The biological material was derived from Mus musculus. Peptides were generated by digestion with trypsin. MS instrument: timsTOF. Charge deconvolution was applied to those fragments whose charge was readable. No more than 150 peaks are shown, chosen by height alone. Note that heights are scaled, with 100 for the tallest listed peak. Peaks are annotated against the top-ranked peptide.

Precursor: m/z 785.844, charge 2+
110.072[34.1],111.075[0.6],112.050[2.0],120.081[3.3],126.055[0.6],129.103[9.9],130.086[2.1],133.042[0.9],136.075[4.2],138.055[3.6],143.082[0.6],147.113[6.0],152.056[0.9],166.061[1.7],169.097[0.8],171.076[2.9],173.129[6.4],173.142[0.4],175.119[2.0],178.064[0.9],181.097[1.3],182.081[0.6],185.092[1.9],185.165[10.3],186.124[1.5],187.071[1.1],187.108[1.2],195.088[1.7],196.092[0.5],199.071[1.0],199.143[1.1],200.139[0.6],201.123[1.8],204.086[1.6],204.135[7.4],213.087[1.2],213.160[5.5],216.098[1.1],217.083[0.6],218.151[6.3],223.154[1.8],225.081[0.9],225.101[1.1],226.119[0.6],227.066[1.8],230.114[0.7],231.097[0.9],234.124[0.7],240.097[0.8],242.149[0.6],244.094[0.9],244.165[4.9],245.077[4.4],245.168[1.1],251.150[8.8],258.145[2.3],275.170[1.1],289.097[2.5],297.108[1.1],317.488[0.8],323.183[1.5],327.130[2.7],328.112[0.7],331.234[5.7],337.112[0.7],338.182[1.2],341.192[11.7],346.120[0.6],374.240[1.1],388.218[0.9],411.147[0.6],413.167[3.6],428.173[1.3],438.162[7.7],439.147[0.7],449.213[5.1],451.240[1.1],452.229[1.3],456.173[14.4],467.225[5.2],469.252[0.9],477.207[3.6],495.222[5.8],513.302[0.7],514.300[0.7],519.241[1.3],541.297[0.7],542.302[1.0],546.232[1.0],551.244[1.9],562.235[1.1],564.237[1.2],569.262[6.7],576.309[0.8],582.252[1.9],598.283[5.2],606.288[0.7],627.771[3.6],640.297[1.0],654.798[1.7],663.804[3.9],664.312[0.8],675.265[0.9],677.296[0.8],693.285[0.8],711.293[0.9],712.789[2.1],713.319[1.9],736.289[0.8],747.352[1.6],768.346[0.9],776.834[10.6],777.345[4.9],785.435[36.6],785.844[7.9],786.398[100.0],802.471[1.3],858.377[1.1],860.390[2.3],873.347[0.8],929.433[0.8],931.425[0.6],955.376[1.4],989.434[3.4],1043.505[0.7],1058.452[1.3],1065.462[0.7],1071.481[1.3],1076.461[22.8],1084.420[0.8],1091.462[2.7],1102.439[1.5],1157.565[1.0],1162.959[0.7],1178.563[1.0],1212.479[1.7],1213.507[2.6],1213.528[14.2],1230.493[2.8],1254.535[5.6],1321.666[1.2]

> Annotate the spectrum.
imm H = 110.072; imm H isotope = 111.075; imm F = 120.081; y1-H2O = 129.103; y1-NH3 = 130.086; y1 = 147.113; y2-H2O = 186.124; y2-NH3 = 187.108; internal-HG = 195.088; internal-HG isotope = 196.092; y2 = 204.135; a2 = 217.083; internal-LH-CO = 223.154; internal-HS = 225.101; b2-H2O = 227.066; b2 = 245.077; internal-LH = 251.150; y3-H2O = 323.183; internal-LHS = 338.182; y3 = 341.192; y4-H2O = 451.240; y4-NH3 = 452.229; a4 = 467.225; y4 = 469.252; b4-H2O = 477.207; b4 = 495.222; b5-H2O = 564.237; b5 = 582.252; y11-H2O++ = 654.798; y11++ = 663.804; y11++ isotope = 664.312; b11-H2O++ = 675.265; b6-H2O = 693.285; b6 = 711.293; b12++ = 712.789; y6 = 713.319; prec-H2O++ = 776.834; prec++ = 785.844; y7 = 860.390; b8-H2O = 955.376; y8 = 989.434; y9-H2O = 1058.452; y9 = 1076.461; b9-H2O = 1084.420; b9 = 1102.439; b10-H2O = 1212.479; y10 = 1213.528; b10 = 1230.493

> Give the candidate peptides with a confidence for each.
EDLHSEFDEQHGK (prob. 99%)

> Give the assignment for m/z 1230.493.
mz=1230.493; ion=b10; description=the first 10 residues (EDLHSEFDEQ), charge 1+

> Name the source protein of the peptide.
Vesicle-trafficking protein SEC22b (Sec22b, O08547), residues 89 to 101.

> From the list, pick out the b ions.
b2, b4, b5, b6, b9, b10 and b12.

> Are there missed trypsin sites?
None present.